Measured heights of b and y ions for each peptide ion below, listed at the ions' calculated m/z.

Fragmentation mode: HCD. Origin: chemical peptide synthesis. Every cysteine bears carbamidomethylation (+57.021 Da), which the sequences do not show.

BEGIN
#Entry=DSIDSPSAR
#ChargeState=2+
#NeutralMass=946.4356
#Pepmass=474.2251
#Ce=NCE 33
m/z	intensità [%]	assegnazione
175.1190	11	y1
203.0663	16	b2
215.6241	1	y4++
246.1561	1	y2
259.1401	1	y5++
316.1503	4	b3
333.1881	3	y3
430.2408	32	y4
431.1772	1	b4
517.2729	72	y5
632.2998	100	y6
745.3839	18	y7
END

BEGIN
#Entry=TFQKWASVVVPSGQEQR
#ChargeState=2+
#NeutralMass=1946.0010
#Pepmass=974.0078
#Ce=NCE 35
m/z	intensità [%]	assegnazione
175.1190	16	y1
249.1234	18	b2
303.1775	22	y2
377.1819	19	b3
432.2201	3	y3
505.2769	6	b4
560.2787	1	y4
617.3002	6	y5
691.3562	21	b5
704.3322	4	y6
762.3933	10	b6
785.9205	2	y14++
801.3849	100	y7
849.4254	3	b7
900.4534	37	y8
948.4938	3	b8
999.5218	58	y9
1047.5621	3	b9
1098.5902	23	y10
1146.6306	3	b10
1185.6222	62	y11
1256.6593	79	y12
1442.7386	59	y13
1570.8336	9	y14
END

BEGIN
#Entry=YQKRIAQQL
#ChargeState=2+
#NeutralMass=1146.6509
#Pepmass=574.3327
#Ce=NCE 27
m/z	intensità [%]	assegnazione
132.1019	5	y1
260.1605	35	y2
292.1292	54	b2
380.7269	3	b6++
388.2191	9	y3
428.7718	12	y7++
444.7561	26	b7++
459.2562	4	y4
492.8011	23	y8++
508.7854	100	b8++
572.3402	3	y5
576.3253	18	b4
689.4093	17	b5
728.4413	27	y6
760.4464	38	b6
856.5363	70	y7
888.5050	83	b7
984.5949	5	y8
1016.5636	6	b8
END

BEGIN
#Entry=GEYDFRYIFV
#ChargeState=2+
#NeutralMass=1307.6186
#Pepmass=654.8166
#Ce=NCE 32
m/z	intensità [%]	assegnazione
118.0863	22	y1
187.0713	38	b2
265.1547	98	y2
350.1347	5	b3
384.6692	3	b6++
466.2009	3	b7++
697.4032	12	y5
768.3311	36	b6
844.4716	61	y6
931.3945	67	b7
959.4985	52	y7
1044.4785	100	b8
1122.5619	48	y8
1191.5470	26	b9
END

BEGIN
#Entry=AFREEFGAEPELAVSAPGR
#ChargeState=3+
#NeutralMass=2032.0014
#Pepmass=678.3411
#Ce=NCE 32
m/z	intensità [%]	assegnazione
175.1190	6	y1
232.1404	1	y2
293.6690	1	y6++
329.1932	23	y3
375.2139	3	b3
400.2303	29	y4
419.1981	1	b7++
454.7167	4	b8++
487.2623	100	y5
498.7773	18	y10++
504.2565	2	b4
519.2380	6	b9++
567.7643	7	b10++
586.3307	79	y6
632.2856	10	b11++
633.2991	10	b5
657.3679	80	y7
688.8277	4	b12++
724.3463	3	b13++
770.4519	37	y8
780.3675	8	b6
837.3890	15	b7
899.4945	12	y9
908.4261	34	b8
996.5472	33	y10
1037.4686	97	b9
1263.5641	31	b11
1376.6481	2	b12
1447.6852	4	b13
END

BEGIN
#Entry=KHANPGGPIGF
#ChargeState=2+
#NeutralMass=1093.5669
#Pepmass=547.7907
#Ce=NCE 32
m/z	intensità [%]	assegnazione
166.0863	49	y1
223.1077	52	y2
266.1612	7	b2
274.6506	1	b5++
331.6721	23	b7++
336.1918	2	y3
337.1983	11	b3
380.1985	89	b8++
433.2445	13	y4
436.7405	17	b9++
451.2412	22	b4
465.2512	11	b10++
490.2660	5	y5
547.2875	3	y6
548.2939	13	b5
605.3154	9	b6
644.3402	34	y7
662.3369	100	b7
758.3832	4	y8
759.3896	6	b8
872.4737	47	b9
929.4952	22	b10
966.4792	1	y10
END

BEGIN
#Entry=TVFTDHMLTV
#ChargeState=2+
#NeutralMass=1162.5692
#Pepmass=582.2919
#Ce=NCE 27
m/z	intensità [%]	assegnazione
118.0863	10	y1
201.1234	57	b2
219.1339	30	y2
348.1918	4	b3
416.6866	2	b7++
473.2286	7	b8++
482.2339	5	y8++
523.7524	3	b9++
600.3174	3	y5
701.3253	4	b6
715.3444	4	y6
816.3920	13	y7
832.3658	12	b7
945.4499	42	b8
963.4604	100	y8
1046.4976	9	b9
1062.5288	2	y9
END